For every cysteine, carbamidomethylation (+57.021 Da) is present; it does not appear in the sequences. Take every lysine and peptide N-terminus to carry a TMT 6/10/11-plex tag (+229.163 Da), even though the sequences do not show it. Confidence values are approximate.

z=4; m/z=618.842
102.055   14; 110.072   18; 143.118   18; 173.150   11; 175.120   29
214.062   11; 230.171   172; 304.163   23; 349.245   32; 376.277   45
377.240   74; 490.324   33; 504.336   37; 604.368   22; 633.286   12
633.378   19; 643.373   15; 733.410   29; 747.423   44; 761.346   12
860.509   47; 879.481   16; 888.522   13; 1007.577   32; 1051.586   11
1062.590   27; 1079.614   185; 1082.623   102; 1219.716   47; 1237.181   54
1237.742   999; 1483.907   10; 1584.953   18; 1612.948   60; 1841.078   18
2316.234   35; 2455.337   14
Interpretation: RQEIEQKLEVQAEEER, 90%
Modified residues: only the fixed ones | Chemical formula: C99[13C]8H180N28[15N]2O36 | Theoretical neutral mass: 2471.3386 Da | Cleavages seen: 7 of 15 | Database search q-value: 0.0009 | From protein: Pinin (PNN, Q9H307) | Residues: 170-185 | Species: Homo sapiens | Order taken from the database: R1-E3, I4-L8, A12-E14
Explained peaks: imm(E) (102.055), y1 (175.120), cleaved tag (230.171), y2 (304.163), y5 (633.286), b3 (643.373), y6 (761.346), b8 (1483.907), a9 (1584.953), b9 (1612.948)

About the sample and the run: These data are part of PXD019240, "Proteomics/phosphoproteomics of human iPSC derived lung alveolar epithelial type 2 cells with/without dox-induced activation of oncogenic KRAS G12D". Sample from Homo sapiens. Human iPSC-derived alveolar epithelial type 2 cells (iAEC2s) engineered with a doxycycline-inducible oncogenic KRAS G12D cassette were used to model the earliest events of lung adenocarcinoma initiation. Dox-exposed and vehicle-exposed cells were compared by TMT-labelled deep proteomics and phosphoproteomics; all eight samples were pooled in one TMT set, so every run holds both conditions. Recorded for this sample: strain: iPSC line with NKX2-1 GFP and SFTPC tdTomato reporters; material: iPSC-derived alveolar epithelial type 2 cells; genotype: doxycycline-inducible KRAS G12D in AAVS1; extract: whole proteome; tmt mix: doxycycline vs vehicle. The digestion used trypsin. Tandem mass spectra were obtained on Q Exactive HF-X. Note that fragments of known charge are reported as if singly charged.